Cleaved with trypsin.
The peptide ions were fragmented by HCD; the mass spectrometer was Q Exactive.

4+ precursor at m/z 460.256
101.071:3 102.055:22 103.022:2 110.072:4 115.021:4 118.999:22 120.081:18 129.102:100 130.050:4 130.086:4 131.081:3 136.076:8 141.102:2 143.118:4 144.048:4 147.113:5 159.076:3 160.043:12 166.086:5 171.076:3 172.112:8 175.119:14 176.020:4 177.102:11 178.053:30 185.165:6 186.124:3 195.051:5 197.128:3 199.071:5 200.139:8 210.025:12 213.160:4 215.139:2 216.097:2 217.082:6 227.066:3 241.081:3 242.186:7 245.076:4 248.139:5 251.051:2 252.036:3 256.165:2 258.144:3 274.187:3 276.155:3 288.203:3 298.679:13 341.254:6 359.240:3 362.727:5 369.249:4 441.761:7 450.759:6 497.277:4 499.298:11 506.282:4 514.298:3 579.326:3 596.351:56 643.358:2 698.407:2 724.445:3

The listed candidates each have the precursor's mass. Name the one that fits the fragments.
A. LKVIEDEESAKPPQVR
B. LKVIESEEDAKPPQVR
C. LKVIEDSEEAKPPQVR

Answer: A
Count of matched b and y ions: 12 for A, 9 for B and 10 for C.

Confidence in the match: almost certain, 99%
Assignments: 596.351 [y5]; 102.055 [imm(E)]; 175.119 [y1]; 298.679 [y5++]; 499.298 [y4]; 441.761 [y8++]; 242.186 [b2]; 341.254 [b3]; 362.727 [y6++]; 497.277 [y9-H2O++]; 506.282 [y9++]; 724.445 [y6]; 274.187 [y2]; 101.071 [imm(Q)]; 579.326 [y5-NH3]; 698.407 [b6]